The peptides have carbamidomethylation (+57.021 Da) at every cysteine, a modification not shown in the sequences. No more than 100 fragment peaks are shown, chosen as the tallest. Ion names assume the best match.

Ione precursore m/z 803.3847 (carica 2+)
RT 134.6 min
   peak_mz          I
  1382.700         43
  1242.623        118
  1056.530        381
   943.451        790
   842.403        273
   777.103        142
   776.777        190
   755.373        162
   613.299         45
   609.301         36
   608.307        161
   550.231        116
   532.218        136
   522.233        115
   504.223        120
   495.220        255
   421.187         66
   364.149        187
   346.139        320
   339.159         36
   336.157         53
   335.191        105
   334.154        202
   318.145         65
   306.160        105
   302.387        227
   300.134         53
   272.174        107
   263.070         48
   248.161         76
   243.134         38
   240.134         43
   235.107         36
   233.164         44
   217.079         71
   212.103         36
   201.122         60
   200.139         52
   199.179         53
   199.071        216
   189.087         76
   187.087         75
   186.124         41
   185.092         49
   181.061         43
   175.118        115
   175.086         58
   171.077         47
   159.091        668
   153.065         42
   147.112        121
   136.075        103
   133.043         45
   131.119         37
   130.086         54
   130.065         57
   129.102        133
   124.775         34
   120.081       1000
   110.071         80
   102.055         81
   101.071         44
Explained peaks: y1 +K at 147.112, y2 +T at 248.161, y3 +S at 335.191, y4 +C at 495.220, y5 +L at 608.307, y6 +F at 755.373, y7 +S at 842.403, y8 +T at 943.451, y9 +I at 1056.530, y10 +W at 1242.623, b2 +ES at 217.079, b3 +F at 364.149, b4 +W at 550.231, y1-H2O at 129.102, y1-NH3 at 130.086, y10-NH3²⁺ at 613.299, b2-H2O at 199.071, b3-H2O at 346.139, b4-H2O at 532.218, a1 at 102.055, a2 at 189.087, a3 at 336.157, a4 at 522.233, internal SF at 235.107, internal FW-CO at 306.160, internal FW at 334.154, internal SFW at 421.187, Imm-F at 120.081, Imm-C(cam) at 133.043, Imm-W at 159.091, y5 M+1 at 609.301
Sequence: ESFWITSFLCSTK (0.99)
PTMs: only the fixed ones | Monoisotopic mass: 1604.7545 Da | Mass error: +0.2 ppm | Explained intensity: 74% | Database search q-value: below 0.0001 | Measured neutral mass: 1604.755 Da | Residues the ladder does not order: E1-S2

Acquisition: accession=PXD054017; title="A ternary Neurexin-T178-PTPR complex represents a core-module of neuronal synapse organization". Organisms in this study: Mus musculus and Rattus norvegicus. Recorded for this sample: material: brain membrane fraction; treatment: none (input membranes); method: Q Exactive HF-X, HCD top25. The protein sample was treated with trypsin for digestion. How were the ions fragmented? By HCD.